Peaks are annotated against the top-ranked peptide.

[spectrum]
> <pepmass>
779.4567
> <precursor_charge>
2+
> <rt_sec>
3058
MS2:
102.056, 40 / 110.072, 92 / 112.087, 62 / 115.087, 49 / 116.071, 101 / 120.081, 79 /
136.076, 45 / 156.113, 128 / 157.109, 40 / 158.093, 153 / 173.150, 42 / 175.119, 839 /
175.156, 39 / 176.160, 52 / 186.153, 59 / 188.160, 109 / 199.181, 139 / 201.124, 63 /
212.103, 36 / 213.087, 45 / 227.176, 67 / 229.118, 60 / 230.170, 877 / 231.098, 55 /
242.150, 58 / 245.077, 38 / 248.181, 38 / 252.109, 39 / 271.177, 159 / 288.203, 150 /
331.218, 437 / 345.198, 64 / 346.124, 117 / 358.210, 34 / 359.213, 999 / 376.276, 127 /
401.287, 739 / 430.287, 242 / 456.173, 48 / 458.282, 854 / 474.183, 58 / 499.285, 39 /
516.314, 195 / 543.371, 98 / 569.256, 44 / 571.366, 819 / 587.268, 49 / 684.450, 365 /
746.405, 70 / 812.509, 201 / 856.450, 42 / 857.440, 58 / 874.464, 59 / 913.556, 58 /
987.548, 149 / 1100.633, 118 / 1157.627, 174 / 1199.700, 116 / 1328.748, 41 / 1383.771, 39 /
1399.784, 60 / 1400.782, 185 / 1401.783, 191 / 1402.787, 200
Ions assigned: 175.119 = y1 +R, 288.203 = y2 +I, 401.287 = y3 +I, 516.314 = y4 +D, 746.405 = y6 +TE, 874.464 = y7 +Q, 987.548 = y8 +I, 1100.633 = y9 +I, 1199.700 = y10 +V, 359.213 = b1 +[TMT6plex]-E, 458.282 = b2 +V, 571.366 = b3 +I, 684.450 = b4 +I, 812.509 = b5 +Q, 913.556 = b6 +T, 1157.627 = b8 +ED, 157.109 = y1-H2O, 158.093 = y1-NH3, 271.177 = y2-NH3, 499.285 = y4-NH3, 856.450 = y7-H2O, 857.440 = y7-NH3, 331.218 = a1, 430.287 = a2, 543.371 = a3, 199.181 = internal-II-CO, 201.124 = internal-DI-CO, 213.087 = internal-TE-H2O, 227.176 = internal-II, 229.118 = internal-DI, 231.098 = internal-TE, 242.150 = internal-IQ, 245.077 = internal-ED, 346.124 = internal-TED, 474.183 = internal-QTED, 102.056 = imm. E, 112.087 = imm. R-NH3, 230.170 = tag ion
Candidate: [TMT6plex]-EVIIQTEDIIR
Reliability: near certain, 99%
Elemental formula: C66[13C]4H121N16[15N]O22; Calculated monoisotopic mass: 1556.8977 Da; Explained intensity: 82%; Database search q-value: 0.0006; Protein match: Exocyst complex component 6 (Exoc6, Q8R313); Position in protein: 105-115; Protein's organism: Mus musculus

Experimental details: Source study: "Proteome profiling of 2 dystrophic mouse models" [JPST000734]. In terms of species, the sample is from Mus musculus. Experimental condition: strain: C57BL/6 background; material: tibialis anterior muscle; health: mixed: healthy and Duchenne muscular dystrophy models; multiplexed genotypes: wild type, mdx, mdx52 (3 mice each); fraction: IEF fraction 22. Peptides were produced with trypsin as the protease. For these measurements the instrument was Q Exactive and fragmentation was done by HCD.